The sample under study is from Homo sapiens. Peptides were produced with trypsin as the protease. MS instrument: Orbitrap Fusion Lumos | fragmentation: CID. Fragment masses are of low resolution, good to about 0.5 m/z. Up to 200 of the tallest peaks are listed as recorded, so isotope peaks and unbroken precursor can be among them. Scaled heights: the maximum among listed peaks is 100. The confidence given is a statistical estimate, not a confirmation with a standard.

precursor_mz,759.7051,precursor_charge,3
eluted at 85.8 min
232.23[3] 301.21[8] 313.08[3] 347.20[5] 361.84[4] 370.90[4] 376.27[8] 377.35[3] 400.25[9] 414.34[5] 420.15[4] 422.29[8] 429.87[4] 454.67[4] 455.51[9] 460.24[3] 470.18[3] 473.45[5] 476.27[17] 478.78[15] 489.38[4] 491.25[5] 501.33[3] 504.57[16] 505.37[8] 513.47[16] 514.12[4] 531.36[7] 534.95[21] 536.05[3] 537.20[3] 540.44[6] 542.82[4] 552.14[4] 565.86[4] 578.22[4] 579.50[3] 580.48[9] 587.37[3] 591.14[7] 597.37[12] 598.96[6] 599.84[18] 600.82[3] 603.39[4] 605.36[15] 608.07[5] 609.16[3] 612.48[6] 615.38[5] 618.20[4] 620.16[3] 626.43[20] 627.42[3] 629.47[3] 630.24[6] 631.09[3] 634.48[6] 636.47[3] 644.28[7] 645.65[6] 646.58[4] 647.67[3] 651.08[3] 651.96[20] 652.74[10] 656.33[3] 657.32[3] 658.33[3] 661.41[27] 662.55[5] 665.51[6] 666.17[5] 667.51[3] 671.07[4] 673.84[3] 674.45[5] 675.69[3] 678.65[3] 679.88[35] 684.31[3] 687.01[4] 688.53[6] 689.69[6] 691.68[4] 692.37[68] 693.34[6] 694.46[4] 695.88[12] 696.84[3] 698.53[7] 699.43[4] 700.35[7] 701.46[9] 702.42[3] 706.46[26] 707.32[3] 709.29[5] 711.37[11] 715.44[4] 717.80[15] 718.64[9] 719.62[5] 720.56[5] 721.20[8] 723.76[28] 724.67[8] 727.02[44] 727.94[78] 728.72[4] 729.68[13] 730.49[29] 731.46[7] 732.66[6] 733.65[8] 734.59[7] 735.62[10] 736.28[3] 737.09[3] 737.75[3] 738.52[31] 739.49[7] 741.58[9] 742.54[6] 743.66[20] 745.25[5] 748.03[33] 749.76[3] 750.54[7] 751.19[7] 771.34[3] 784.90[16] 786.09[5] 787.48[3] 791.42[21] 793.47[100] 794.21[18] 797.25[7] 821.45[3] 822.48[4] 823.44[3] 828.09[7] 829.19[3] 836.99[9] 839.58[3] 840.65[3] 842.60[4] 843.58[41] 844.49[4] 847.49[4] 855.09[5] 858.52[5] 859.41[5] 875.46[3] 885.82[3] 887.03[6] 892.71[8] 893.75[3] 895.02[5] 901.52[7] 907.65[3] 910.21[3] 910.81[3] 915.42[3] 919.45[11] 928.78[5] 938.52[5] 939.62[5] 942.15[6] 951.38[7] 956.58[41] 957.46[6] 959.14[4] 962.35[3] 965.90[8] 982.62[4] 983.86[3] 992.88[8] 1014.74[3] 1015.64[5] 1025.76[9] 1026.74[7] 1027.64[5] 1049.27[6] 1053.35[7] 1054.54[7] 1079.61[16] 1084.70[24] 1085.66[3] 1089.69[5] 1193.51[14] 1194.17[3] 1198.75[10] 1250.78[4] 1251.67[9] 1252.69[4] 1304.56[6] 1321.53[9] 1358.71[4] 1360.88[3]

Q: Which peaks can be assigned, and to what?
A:
232.23,y2
347.20,y3
476.27,y4
605.36,y5
692.37,y6
791.42,y7
919.45,y8
1079.61,y9
1193.51,y10
1321.53,y11
661.41,y11²⁺
717.80,y12²⁺
301.21,b1
414.34,b2
501.33,b3
615.38,b4
730.49,b5
843.58,b6
956.58,b7
1084.70,b8
1198.75,b9
599.84,b9²⁺
1358.71,b10
679.88,b10²⁺
793.47,b12²⁺
836.99,b13²⁺
597.37,y10²⁺ or b4-H2O
693.34,y6 isotope
731.46,b5 isotope
844.49,b6 isotope
957.46,b7 isotope
1085.66,b8 isotope

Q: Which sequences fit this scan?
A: [TMT6plex]-ALSNDLLQNC[Carbamidomethyl]QVSEEDGR
Certainty: 99%
Also possible: none in contention

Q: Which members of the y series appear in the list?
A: y2, y3, y4, y5, y6, y7, y8, y9, y10, y11 and y12.

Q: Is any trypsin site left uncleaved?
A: The peptide contains none.